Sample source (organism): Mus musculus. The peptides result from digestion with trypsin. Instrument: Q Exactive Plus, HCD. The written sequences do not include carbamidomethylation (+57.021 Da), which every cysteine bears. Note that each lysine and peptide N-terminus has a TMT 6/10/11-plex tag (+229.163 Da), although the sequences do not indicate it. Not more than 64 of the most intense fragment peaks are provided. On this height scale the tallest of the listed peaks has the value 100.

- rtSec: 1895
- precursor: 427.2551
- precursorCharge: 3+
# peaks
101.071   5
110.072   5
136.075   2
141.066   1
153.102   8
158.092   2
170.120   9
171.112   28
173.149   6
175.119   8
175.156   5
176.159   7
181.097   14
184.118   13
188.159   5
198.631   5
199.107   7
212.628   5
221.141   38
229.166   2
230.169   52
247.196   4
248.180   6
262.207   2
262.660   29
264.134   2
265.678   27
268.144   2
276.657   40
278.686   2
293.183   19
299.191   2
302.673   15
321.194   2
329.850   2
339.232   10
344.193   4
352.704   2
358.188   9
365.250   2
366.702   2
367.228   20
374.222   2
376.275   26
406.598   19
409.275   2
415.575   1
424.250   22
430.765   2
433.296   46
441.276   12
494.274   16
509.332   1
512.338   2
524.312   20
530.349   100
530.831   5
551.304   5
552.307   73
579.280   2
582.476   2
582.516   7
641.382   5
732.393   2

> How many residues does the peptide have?
Residue count: 8.

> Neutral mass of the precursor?
(m/z − 1.00728) × 3 = 1278.743 Da.

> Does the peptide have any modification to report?
None to report.

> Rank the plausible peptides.
HGQPTPGK (prob. 98%)

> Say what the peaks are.
Imm-Q (101.07), Imm-H (110.07), int PT-CO (171.11), int PT-H2O (181.10), b(1)^2+ (184.12), int PT (199.11), b(2)^2+ (212.63), intact tag (230.17), y(3)^2+ (265.68), b(3)-NH3^2+ (268.14), b(3)^2+ (276.66), a(1) (339.23), b(5)-H2O^2+ (366.70), b(1) (367.23), y(1) (376.28), b(2) (424.25), y(2) (433.30), y(3)-H2O (512.34), a(3) (524.31), y(3) (530.35), b(3) (552.31), b(5)-H2O (732.39)

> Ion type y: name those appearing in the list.
y1, y2 and y3.

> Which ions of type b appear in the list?
b1, b2 and b3.

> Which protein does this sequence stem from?
WASH complex subunit 2 (Washc2, Q6PGL7), residues 424 to 431.